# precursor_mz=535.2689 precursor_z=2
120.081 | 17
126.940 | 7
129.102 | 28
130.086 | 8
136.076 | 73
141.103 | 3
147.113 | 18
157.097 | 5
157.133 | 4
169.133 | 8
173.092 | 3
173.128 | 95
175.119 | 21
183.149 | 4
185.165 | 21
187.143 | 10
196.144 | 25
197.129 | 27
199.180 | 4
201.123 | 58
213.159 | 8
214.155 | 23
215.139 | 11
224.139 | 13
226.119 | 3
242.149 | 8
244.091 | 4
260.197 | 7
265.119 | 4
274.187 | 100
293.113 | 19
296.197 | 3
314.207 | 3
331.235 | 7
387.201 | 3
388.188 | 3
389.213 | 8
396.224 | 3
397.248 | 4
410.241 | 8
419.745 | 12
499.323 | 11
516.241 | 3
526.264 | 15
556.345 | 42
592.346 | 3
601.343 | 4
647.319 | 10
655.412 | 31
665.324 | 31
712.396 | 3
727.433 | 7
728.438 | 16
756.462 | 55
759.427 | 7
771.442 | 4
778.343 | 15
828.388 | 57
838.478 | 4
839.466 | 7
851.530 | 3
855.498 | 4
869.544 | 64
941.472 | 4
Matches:
1. QLYEFDVR | 99%
Modified residues: none
Formula: C49H72N12O15
Theoretical neutral mass: 1068.5240 Da
Share of listed intensity explained: 37%
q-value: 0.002
Neutral mass: 1068.523 Da
Order taken from the database: E4-F5
What each peak is:
m/z 175.119: y1
m/z 274.187: y2
m/z 389.213: y3
m/z 665.324: y5
m/z 828.388: y6
m/z 941.472: y7
m/z 242.149: b2
m/z 647.319: y5-H2O
m/z 224.139: b2-H2O
m/z 387.201: b3-H2O
m/z 388.188: b3-NH3
m/z 516.241: b4-H2O
m/z 778.343: b6-H2O
m/z 214.155: a2
m/z 526.264: precursor-H2O++
m/z 120.081: immonium F
m/z 136.076: immonium Y

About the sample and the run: The peptides come from proteins digested with trypsin. MS2 fragmentation method: HCD.